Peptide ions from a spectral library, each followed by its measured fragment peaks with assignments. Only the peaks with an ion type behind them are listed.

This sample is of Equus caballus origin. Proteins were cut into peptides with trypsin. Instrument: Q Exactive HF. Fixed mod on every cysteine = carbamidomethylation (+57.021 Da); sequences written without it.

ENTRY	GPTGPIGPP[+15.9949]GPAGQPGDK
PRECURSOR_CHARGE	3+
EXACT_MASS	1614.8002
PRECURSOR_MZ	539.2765
m/z       Intensity annotation
130.0864  0.07      y1-NH3
141.1026  0.11      int(PA-CO)
147.1129  0.10      y1
155.0818  0.40      b2
169.0975  0.10      int(PA)
171.0765  0.08      int(P[+15.9949]G)
211.1080  0.06      int(PP[+15.9949])
226.1190  0.08      int(QP)
238.1191  0.11      b3-H2O
256.1294  0.12      b3
257.1248  0.06      int(AGQ)
262.1409  0.10      y2
268.1295  0.09      int(GPP[+15.9949])
268.1660  0.07      int(GPI)
270.1093  0.22      int(PGD)
285.1559  0.05      a4
295.1403  0.07      b4-H2O
313.1510  0.07      b4
319.1613  0.10      y3
325.1507  0.07      int(GPP[+15.9949]G)
325.1878  0.07      int(GPIG)
353.1827  0.06      int(PTGP)
354.1786  0.15      int(PAGQ)
381.2135  0.06      int(IGPP[+15.9949])
385.1945  0.06      y8(2+)
398.2047  0.12      y4-H2O
416.2148  1.00      y4
495.2923  0.09      a6
505.2784  0.11      b6-H2O
523.2866  0.07      b6
524.2480  0.16      int(P[+15.9949]GPAGQ)
552.3149  0.09      a7
562.3007  0.21      b7-H2O
580.3110  0.25      b7
601.2970  0.25      y6
672.3320  0.33      y7
769.3871  0.22      y8
826.4056  0.16      y9
829.4172  0.10      b10-H2O
847.4314  0.23      b10
939.4543  0.34      y10
Reliability: 0.90